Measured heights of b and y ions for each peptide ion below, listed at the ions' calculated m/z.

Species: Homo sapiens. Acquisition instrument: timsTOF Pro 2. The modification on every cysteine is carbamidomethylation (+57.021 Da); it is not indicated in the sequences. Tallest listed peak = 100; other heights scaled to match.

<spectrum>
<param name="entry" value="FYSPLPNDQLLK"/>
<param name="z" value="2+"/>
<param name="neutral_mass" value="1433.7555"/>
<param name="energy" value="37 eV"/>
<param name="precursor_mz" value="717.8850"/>
<m_z>311.1390 398.1711 495.2238 501.3395 608.3079 616.3665 705.3607 827.4622 940.5462 1037.5990 1062.4891 1124.6310</m_z>
<relInt>47 38 19 26 29 21 13 100 46 39 11 19</relInt>
<ann>"b(2)" "b(3)" "b(4)" "y(4)" "b(5)" "y(5)" "b(6)" "y(7)" "y(8)" "y(9)" "b(9)" "y(10)"</ann>
</spectrum>

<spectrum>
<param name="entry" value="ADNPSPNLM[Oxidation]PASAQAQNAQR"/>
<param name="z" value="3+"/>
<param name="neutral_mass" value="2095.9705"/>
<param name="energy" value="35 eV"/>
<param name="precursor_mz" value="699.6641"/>
<m_z>301.1143 303.1775 374.2146 485.1991 488.2576 571.2891 616.3162 644.8068 687.3533 696.2947 701.3488 806.8967 809.3788 815.4119 886.4490 898.9390 956.4142 973.4810 1141.5708 1282.5732 1288.6062</m_z>
<relInt>66 56 59 50 60 100 68 60 43 42 71 48 30 32 63 80 40 37 63 27 33</relInt>
<ann>"b(3)" "y(2)" "y(3)" "b(5)" "y(4)" "y(11) 2+" "y(5)" "y(12) 2+" "y(6)" "b(7)" "y(13) 2+" "y(15) 2+" "b(8)" "y(7)" "y(8)" "y(17) 2+" "b(9)" "y(9)" "y(11)" "b(13)" "y(12)"</ann>
</spectrum>

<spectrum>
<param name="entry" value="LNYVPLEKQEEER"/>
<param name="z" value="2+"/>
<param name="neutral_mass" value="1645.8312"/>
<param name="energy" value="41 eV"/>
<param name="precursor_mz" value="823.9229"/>
<m_z>228.1343 391.1976 490.2660 562.2467 690.3053 818.4003 829.4454 947.4429 957.5404 1060.5270 1157.5797 1256.6481</m_z>
<relInt>4 100 64 4 40 25 42 33 60 33 12 25</relInt>
<ann>"b(2)" "b(3)" "b(4)" "y(4)" "y(5)" "y(6)" "b(7)" "y(7)" "b(8)" "y(8)" "y(9)" "y(10)"</ann>
</spectrum>

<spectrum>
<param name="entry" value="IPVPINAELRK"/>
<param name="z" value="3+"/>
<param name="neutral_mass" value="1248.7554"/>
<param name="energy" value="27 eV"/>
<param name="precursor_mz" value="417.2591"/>
<m_z>310.2125 416.2980 470.7823 520.3166 545.3406 616.3777 730.4206 843.5047 940.5574 1039.6259</m_z>
<relInt>94 67 41 20 41 21 92 100 61 95</relInt>
<ann>"b(3)" "y(3)" "y(8) 2+" "y(9) 2+" "y(4)" "y(5)" "y(6)" "y(7)" "y(8)" "y(9)"</ann>
</spectrum>

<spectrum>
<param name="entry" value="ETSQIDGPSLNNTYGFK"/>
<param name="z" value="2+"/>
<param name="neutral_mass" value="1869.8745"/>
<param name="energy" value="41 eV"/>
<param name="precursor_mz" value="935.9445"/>
<m_z>351.2027 446.1881 514.2660 559.2722 729.3566 1197.5898</m_z>
<relInt>70 51 30 82 100 35</relInt>
<ann>"y(3)" "b(4)" "y(4)" "b(5)" "y(6)" "y(11)"</ann>
</spectrum>